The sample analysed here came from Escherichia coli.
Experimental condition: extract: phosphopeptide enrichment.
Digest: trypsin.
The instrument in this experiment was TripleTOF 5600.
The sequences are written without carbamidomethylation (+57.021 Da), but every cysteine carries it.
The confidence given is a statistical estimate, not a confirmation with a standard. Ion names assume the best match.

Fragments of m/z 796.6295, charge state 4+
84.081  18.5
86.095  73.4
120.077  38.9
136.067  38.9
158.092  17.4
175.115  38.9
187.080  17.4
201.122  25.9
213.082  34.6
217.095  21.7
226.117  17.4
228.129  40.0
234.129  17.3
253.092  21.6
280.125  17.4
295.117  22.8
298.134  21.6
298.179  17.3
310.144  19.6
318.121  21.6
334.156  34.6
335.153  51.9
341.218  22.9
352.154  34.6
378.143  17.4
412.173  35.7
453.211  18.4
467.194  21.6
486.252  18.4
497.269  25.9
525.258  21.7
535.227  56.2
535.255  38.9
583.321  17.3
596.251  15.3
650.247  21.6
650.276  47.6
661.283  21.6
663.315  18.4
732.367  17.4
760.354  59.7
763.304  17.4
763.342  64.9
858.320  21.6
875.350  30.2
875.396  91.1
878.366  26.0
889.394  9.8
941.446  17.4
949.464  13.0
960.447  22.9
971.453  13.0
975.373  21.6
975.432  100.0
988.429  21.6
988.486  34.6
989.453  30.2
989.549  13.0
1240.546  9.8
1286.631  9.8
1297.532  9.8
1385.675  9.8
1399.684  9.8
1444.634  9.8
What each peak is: {"335.15": "y2+ +CR", "535.23": "y4+ +AE", "650.25": "y5+ +D", "763.34": "y6+ +I", "878.37": "y7+ +D", "975.43": "y8+ +P", "1444.63": "y13+", "661.28": "b5+", "760.35": "b6+ +V", "158.09": "y1-NH3+", "318.12": "y2-NH3+", "941.45": "y17-NH3++", "341.22": "internal INL", "86.10": "L/I immonium"}
Proposed sequence: NFFDHVDIPAENINLLNGNAPDIDAECR
Confidence: strong, 90%
Chemical formula: C137H207N39O47S
Theoretical neutral mass: 3182.4727 Da
Error: +5.1 ppm
Cleavages seen: 9 of 27
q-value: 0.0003
Protein: Glucosamine-6-phosphate deaminase (nagB, P0A760)
Protein positions: 92-119
Precursor neutral mass: 3182.489 Da